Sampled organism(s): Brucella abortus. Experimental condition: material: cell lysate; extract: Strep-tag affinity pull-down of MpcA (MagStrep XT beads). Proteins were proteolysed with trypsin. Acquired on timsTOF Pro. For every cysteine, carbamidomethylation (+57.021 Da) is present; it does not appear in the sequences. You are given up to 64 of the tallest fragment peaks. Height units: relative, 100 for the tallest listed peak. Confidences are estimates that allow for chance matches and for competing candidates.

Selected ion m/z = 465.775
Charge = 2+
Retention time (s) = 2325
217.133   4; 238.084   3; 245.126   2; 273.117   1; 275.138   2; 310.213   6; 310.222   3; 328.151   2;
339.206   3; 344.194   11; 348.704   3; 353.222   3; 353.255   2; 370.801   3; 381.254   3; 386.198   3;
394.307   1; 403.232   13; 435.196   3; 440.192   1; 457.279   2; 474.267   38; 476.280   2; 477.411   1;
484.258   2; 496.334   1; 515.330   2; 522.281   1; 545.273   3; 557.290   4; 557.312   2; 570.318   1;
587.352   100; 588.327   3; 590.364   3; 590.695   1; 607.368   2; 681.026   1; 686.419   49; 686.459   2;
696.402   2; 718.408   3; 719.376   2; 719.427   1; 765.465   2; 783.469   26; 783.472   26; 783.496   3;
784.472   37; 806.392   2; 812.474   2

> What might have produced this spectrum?
#1 FPVLALDR	0.99

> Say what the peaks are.
217.133 → a2
245.126 → b2
273.117 → y2-NH3
310.213 → int PVL
344.194 → b3
386.198 → y3-NH3
403.232 → y3
457.279 → b4
474.267 → y4
570.318 → y5-NH3
587.352 → y5
686.419 → y6
765.465 → y7-H2O
783.472 → y7

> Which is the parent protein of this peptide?
Endonuclease/exonuclease/phosphatase family protein (BruAb2_0999, Q576Q6), residues 223 to 230.

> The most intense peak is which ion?
The peak at m/z 587.352 is y5: the last 5 residues (LALDR), charge 1+.

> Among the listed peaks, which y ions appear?
y3, y4, y5, y6 and y7.

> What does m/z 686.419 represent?
That's y6 at m/z 686.419, in other words the last 6 residues (VLALDR), charge 1+.